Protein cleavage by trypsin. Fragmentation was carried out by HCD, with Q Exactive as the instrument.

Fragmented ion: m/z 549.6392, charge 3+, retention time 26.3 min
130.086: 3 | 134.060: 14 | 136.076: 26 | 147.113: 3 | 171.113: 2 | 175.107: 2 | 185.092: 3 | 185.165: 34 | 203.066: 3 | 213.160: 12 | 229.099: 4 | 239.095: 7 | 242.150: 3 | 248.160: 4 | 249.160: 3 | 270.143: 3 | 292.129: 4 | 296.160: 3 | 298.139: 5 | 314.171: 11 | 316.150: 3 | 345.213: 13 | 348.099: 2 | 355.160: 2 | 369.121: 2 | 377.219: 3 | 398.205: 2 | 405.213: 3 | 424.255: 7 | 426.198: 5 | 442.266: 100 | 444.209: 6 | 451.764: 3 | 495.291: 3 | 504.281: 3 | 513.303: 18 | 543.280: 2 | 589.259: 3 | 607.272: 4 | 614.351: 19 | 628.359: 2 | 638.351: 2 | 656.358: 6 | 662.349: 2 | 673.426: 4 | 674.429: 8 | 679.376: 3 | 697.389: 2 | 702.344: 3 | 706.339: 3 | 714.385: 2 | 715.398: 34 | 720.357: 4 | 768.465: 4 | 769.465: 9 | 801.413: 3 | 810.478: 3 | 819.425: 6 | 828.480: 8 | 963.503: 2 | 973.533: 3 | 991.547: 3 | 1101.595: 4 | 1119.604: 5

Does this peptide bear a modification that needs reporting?
Yes, deamidation on N3.

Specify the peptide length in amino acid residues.
Residues: 16.

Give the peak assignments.
147.113 is y1 | 248.160 is y2 | 345.213 is y3 | 442.266 is y4 | 513.303 is y5 | 614.351 is y6 | 715.398 is y7 | 828.480 is y8 | 991.547 is y9 | 1119.604 is y11 | 213.160 is b2 | 656.358 is b7 | 819.425 is b8 | 130.086 is y1-NH3 | 424.255 is y4-H2O | 495.291 is y5-H2O | 697.389 is y7-H2O | 810.478 is y8-H2O | 973.533 is y9-H2O | 1101.595 is y11-H2O | 638.351 is b7-H2O | 801.413 is b8-H2O | 185.165 is a2 | 171.113 is internal IG | 203.066 is internal N(+0.98)S | 242.150 is internal IGA | 270.143 is internal TAP | 292.129 is internal GAY | 296.160 is internal PPT | 298.139 is internal LN(+0.98)S-H2O | 316.150 is internal LN(+0.98)S | 405.213 is internal IGAY | 136.076 is imm Y

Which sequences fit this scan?
VLN(+0.98)SIGAYLTTAPPTK
Conf.: high

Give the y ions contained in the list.
y1, y2, y3, y4, y5, y6, y7, y8, y9 and y11.

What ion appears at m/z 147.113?
m/z 147.113: y1, the last residue (K), charge 1+.

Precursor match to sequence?
Computed m/z 549.6382, giving +1.9 ppm error.

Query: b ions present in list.
b2, b7 and b8.